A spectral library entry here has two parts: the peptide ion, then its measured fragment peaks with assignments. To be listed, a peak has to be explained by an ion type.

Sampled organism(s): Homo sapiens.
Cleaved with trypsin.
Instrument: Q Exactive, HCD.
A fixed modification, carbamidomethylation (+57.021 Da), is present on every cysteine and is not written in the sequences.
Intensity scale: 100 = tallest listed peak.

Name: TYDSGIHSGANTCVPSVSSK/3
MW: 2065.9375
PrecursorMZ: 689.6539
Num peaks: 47
110.072 10 immonium H
129.103 6 y1-H2O+
130.086 3 y1-NH3+
133.043 7 immonium C(cam)
136.076 15 immonium Y
147.113 5 y1+
167.082 3 int PS-H2O
185.092 3 int PS
216.099 2 int NT
232.112 2 int CV-CO
234.145 5 y2+
237.124 100 a2+
260.088 2 int DSG
260.106 2 int CV
265.119 13 b2+
266.150 3 int VPS-H2O
279.098 3 int YD
284.161 2 int VPS
302.669 7 y6++
321.177 17 y3+
338.183 4 int IHS
371.194 3 int PSVS
380.145 5 b3+
395.204 2 int SGIH
420.247 4 y4+
507.278 4 y5+
586.320 5 y6-H2O+
602.769 3 b12++
604.331 74 y6+
703.399 13 y7+
706.838 4 y14-H2O++
715.840 8 y14++
756.335 2 b7-H2O+
774.342 3 b7+
835.406 2 y17-H2O++
835.898 2 y17-NH3++
844.411 3 y17++
863.435 8 y8+
892.916 5 y18-H2O++
901.921 8 y18++
964.475 2 y9+
989.431 2 b10+
1103.474 5 b11+
1186.503 3 b12-H2O+
1204.519 2 b12+
1206.578 3 y12+
1293.612 4 y13+
Confidence: near certain, 99%

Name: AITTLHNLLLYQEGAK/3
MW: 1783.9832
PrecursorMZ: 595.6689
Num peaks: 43
101.072 5 immonium Q
110.072 21 immonium H
129.066 3 int GA
129.103 17 y1-H2O+
130.087 12 y1-NH3+
136.076 18 immonium Y
147.113 21 y1+
157.134 100 a2+
185.091 3 int TT-H2O
185.129 19 b2+
187.145 4 int IT-CO
200.140 5 y2-H2O+
203.103 4 int TT
215.139 3 int IT
218.150 3 y2+
223.156 3 int LH-CO
251.150 5 int LH
252.109 9 int HN
258.108 4 int QE
275.172 16 y3+
292.129 6 int YQ
365.194 3 int LHN
404.214 14 y4+
423.746 5 b8-H2O++
453.244 7 int TTLH
478.278 5 int LHNL
514.267 3 y5-H2O+
515.246 9 y5-NH3+
532.272 13 y5+
643.348 14 y11++
695.337 40 y6+
733.402 3 b7-H2O+
751.409 12 b7+
792.424 4 y14-NH3++
800.943 17 y14++
808.421 39 y7+
864.495 23 b8+
921.502 17 y8+
977.579 9 b9+
1034.588 11 y9+
1131.608 3 y10-NH3+
1148.632 22 y10+
1285.689 8 y11+
Confidence: near certain, 99%

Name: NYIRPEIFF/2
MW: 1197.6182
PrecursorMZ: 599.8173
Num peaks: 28
102.056 2 immonium E
120.081 100 immonium F
136.076 14 immonium Y
166.086 24 y1+
199.108 1 int PE-CO
215.139 2 int EI-CO
227.103 3 int PE
243.134 2 int EI
250.119 19 a2+
270.193 1 int IR
278.114 6 b2+
313.155 11 y2+
340.186 2 int PEI
391.198 1 b3+
496.288 2 int IRPE
530.272 1 b4-NH3+
547.299 5 b4+
745.399 5 a6+
756.366 5 b6-NH3+
773.395 48 b6+
808.438 5 y6+
858.485 10 a7+
869.456 4 b7-NH3+
886.479 27 b7+
921.519 18 y7+
1005.553 15 a8+
1016.517 2 b8-NH3+
1033.548 7 b8+
Confidence: near certain, 99%

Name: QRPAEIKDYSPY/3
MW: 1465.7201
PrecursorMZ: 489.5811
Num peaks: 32
101.071 7 a1+
136.076 60 immonium Y
182.082 5 y1+
223.108 3 int YS-CO
244.129 4 int KD
251.103 31 int YS
267.156 4 b2-H2O+
268.141 21 b2-NH3+
279.098 9 int DY
279.134 100 y2+
285.167 24 b2+
298.140 4 int PAE
436.231 4 b4-NH3+
453.257 6 b4+
460.751 18 b8-H2O++
469.756 13 b8++
494.225 13 int KDYS
542.283 3 b9-H2O++
551.290 7 b9++
554.303 6 a5+
564.289 4 b5-H2O+
565.273 13 b5-NH3+
582.300 56 b5+
585.798 20 b10-H2O++
594.803 14 b10++
667.388 12 a6+
677.373 5 b6-H2O+
678.355 11 b6-NH3+
695.384 49 b6+
823.477 8 b7+
910.512 11 a8+
938.508 8 b8+
Confidence: near certain, 99%